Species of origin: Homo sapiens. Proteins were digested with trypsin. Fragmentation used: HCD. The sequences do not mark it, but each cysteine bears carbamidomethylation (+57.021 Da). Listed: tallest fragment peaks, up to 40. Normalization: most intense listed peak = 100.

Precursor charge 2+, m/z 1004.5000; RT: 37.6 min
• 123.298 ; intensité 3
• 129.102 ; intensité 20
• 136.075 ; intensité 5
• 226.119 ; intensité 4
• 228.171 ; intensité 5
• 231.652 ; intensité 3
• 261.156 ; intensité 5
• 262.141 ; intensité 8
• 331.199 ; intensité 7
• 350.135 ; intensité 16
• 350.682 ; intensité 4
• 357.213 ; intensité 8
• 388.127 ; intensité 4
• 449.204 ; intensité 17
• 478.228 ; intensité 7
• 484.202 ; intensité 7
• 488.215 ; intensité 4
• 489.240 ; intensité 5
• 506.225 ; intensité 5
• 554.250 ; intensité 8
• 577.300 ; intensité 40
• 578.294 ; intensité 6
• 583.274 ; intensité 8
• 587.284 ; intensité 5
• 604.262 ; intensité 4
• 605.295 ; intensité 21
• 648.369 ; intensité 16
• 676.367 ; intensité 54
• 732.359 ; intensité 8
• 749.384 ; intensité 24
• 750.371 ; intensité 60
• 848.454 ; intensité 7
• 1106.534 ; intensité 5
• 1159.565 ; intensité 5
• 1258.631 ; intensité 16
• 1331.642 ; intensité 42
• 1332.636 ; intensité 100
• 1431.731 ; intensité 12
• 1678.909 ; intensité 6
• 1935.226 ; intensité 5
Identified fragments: 262.141: y2+ | 554.250: y4+ | 750.371: y6+ | 1332.636: y11+ | 228.171: b2+ | 357.213: b3+ | 577.300: b5+ | 676.367: b6+ | 1159.565: b10+ | 1258.631: b11+ | 129.102: y1-H2O+ | 732.359: y6-H2O+ | 648.369: a6+ | 226.119: internal PQ | 350.135: internal EGY | 449.204: internal EGYV | 478.228: internal KEGY | 484.202: internal PQEE | 583.274: internal PQEEV | 604.262: internal PVYEN(deam) | 136.075: immonium Y
Putative peptide: VKEGYVPQEEVPVYEN(deam)K, highly likely / VKEGYVPQEEVPVYENK as its M+1 isotope, less likely
Theoretical neutral mass: 2006.9837 Da
Share of listed intensity explained: 71%
Bond coverage: 8 of 16
Protein: Partner of Y14 and mago (PYM1, Q9BRP8)
Species: Homo sapiens
Observed mass: 2006.985 Da
Stretches of unproven order: V1-K2, G4-Y5, P7-E10, P12-V13, Y14-E15, N16-K17